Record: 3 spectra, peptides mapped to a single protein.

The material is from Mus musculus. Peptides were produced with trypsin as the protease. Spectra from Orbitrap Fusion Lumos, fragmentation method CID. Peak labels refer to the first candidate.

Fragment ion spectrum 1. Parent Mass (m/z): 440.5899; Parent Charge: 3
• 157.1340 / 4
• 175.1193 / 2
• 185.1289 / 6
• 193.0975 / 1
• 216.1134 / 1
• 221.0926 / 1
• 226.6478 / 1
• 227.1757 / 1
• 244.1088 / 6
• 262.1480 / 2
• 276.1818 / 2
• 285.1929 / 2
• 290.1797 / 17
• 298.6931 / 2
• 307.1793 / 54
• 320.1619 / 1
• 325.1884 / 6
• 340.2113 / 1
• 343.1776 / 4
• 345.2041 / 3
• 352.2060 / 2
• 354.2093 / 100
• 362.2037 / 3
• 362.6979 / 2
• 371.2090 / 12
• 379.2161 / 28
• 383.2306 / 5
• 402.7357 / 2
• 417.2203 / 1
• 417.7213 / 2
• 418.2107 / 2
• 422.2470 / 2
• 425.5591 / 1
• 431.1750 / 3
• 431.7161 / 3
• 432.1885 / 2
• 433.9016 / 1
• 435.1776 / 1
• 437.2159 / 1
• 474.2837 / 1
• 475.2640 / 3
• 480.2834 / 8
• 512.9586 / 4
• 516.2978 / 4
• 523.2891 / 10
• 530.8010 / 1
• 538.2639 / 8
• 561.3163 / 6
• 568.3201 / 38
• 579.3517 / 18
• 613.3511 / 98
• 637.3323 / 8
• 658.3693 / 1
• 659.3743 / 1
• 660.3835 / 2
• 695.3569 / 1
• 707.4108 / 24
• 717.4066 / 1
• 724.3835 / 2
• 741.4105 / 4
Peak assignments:
| m/z | ion |
|---|---|
| 157.1340 | a2 |
| 175.1193 | y1 |
| 185.1289 | b2 |
| 307.1793 | y5 2+ |
| 325.1884 | internal PVQ |
| 362.6979 | y6-NH3 2+ |
| 371.2090 | y6 2+ |
| 379.2161 | y10 3+ |
| 383.2306 | b4 |
| 480.2834 | b5 |
| 516.2978 | y4 |
| 523.2891 | internal PTPVQ |
| 568.3201 | y10 2+ |
| 579.3517 | b6 |
| 613.3511 | y5 |
| 660.3835 | parent 2+ |
| 707.4108 | b7 |
| 724.3835 | y6-NH3 |
| 741.4105 | y6 |
Plausible peptides: {"IAPTPVQPPMIR": "very high"}

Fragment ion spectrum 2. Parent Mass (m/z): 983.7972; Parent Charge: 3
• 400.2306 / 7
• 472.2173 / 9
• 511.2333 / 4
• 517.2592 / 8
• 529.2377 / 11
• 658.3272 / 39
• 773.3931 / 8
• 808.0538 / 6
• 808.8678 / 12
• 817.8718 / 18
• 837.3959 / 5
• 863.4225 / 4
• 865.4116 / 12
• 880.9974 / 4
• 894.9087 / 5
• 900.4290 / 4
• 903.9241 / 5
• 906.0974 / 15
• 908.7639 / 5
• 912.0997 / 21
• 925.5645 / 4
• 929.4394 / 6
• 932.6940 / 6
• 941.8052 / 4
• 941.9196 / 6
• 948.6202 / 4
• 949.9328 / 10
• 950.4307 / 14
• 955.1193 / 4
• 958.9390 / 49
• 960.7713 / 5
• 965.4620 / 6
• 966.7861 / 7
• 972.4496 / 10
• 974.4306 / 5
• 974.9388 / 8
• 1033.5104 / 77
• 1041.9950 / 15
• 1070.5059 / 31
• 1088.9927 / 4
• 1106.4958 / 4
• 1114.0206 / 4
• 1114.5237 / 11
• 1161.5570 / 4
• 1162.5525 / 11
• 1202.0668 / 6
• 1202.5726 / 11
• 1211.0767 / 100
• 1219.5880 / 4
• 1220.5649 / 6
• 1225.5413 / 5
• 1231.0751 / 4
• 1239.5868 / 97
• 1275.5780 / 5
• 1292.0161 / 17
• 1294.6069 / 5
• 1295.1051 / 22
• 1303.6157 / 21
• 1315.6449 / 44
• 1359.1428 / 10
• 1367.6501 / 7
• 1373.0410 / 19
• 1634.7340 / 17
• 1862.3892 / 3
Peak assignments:
| m/z | ion |
|---|---|
| 400.2306 | y3 |
| 472.2173 | b4 |
| 511.2333 | b5-H2O |
| 517.2592 | y9 2+ |
| 529.2377 | b5 |
| 658.3272 | y12 2+ |
| 773.3931 | y7 |
| 808.8678 | b16-H2O 2+ |
| 817.8718 | b16 2+ |
| 865.4116 | y16 2+ |
| 894.9087 | b18 2+ |
| 912.0997 | y26 3+ |
| 929.4394 | y17 2+ |
| 949.9328 | b19-H2O 2+ |
| 950.4307 | b19-NH3 2+ |
| 958.9390 | b19 2+ |
| 1033.5104 | y9 |
| 1041.9950 | y19 2+ |
| 1070.5059 | y20 2+ |
| 1088.9927 | b21 2+ |
| 1114.0206 | y21 2+ |
| 1114.5237 | y21 2+ 13C |
| 1162.5525 | y22 2+ |
| 1202.0668 | y23-H2O 2+ |
| 1202.5726 | y23-H2O 2+ 13C |
| 1211.0767 | y23 2+ |
| 1220.5649 | b12 |
| 1231.0751 | y24-NH3 2+ |
| 1239.5868 | y24 2+ |
| 1275.5780 | b25 2+ |
| 1294.6069 | y25-H2O 2+ |
| 1295.1051 | y25-NH3 2+ |
| 1303.6157 | y25 2+ |
| 1315.6449 | y12 |
| 1359.1428 | y26-NH3 2+ |
| 1367.6501 | y26 2+ |
| 1634.7340 | b16 |
Plausible peptides: {"SQQQGPPSGPQQGHGYPGQPYGSQTPQR": "very high"}

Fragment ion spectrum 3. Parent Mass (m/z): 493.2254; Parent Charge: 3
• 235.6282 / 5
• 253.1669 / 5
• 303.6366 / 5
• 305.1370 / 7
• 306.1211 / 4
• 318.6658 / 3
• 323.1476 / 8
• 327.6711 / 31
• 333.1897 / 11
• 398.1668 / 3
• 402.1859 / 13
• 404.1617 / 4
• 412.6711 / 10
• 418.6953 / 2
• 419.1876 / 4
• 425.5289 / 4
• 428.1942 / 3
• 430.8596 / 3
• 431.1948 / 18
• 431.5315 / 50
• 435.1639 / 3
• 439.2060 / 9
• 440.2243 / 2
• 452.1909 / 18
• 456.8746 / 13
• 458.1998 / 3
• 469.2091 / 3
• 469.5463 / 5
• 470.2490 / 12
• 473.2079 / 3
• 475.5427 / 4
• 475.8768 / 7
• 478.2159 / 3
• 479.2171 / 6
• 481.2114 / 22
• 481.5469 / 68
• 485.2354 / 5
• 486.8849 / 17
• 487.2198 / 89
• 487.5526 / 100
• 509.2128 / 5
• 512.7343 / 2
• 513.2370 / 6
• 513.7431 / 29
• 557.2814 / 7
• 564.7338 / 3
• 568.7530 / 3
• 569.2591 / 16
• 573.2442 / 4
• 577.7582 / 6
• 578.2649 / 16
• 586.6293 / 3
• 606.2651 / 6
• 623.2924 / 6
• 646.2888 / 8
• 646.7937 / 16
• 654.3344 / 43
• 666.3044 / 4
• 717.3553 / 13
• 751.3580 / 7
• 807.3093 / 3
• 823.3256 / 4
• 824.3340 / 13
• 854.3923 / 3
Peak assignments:
| m/z | ion |
|---|---|
| 235.6282 | y4 2+ |
| 303.6366 | b6 2+ |
| 305.1370 | b3-H2O |
| 306.1211 | b3-NH3 |
| 318.6658 | y6-H2O 2+ |
| 323.1476 | b3 |
| 327.6711 | y6 2+ |
| 333.1897 | y3 |
| 404.1617 | b7-NH3 2+ |
| 412.6711 | b7 2+ |
| 428.1942 | y7-NH3 2+ |
| 431.5315 | y11 3+ |
| 435.1639 | b4-NH3 |
| 452.1909 | b4 |
| 469.5463 | y12 3+ |
| 470.2490 | y4 |
| 485.2354 | y8 2+ |
| 487.2198 | parent-H2O 3+ |
| 487.5526 | parent-NH3 3+ |
| 509.2128 | b5 |
| 513.7431 | y9 2+ |
| 557.2814 | y5 |
| 564.7338 | b10-NH3 2+ |
| 569.2591 | y10-H2O 2+ |
| 573.2442 | b10 2+ |
| 578.2649 | y10 2+ |
| 606.2651 | b6 |
| 646.7937 | y11 2+ |
| 654.3344 | y6 |
| 807.3093 | b7-NH3 |
| 824.3340 | b7 |
| 854.3923 | y7-H2O |
Plausible peptides: {"ANHEGPW[Dioxidation]PSHGTR": "high"}

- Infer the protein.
  AT-rich interactive domain-containing protein 1A (Arid1a, A2BH40).